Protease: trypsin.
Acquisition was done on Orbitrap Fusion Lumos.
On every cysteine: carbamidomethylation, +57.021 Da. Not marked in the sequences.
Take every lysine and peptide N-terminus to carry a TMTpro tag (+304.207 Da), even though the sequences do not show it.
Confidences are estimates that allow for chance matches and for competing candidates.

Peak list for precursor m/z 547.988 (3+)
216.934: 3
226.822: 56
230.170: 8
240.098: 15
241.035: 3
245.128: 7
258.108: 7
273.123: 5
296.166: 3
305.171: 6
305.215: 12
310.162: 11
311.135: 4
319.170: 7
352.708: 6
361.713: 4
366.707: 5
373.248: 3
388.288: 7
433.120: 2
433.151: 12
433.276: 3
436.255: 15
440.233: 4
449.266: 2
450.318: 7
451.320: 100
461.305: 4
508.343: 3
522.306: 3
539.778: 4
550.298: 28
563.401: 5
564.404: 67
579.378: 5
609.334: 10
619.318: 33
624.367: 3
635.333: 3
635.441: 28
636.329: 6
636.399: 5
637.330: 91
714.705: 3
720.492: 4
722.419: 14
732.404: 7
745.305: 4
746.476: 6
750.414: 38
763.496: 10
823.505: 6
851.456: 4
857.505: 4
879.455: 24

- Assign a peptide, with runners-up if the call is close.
  MNSIEQALK (secure, 99%)

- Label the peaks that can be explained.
  451.32 [y(1)]; 637.33 [b(3)]; 564.40 [y(2)]; 750.41 [b(4)]; 619.32 [b(3)-18]; 635.44 [y(3)]; 550.30 [b(2)]; 879.46 [b(5)]; 240.10 [int. EQ-18]; 436.26 [b(1)]; 722.42 [a(4)]; 305.22 [tag ion]; 609.33 [a(3)]; 763.50 [y(4)]; 732.40 [b(4)-18]; 258.11 [int. EQ]; 746.48 [y(4)-17]; 851.46 [a(5)]; 522.31 [a(2)]

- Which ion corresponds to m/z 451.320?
  m/z 451.320: y(1), the last residue (K), charge 1+.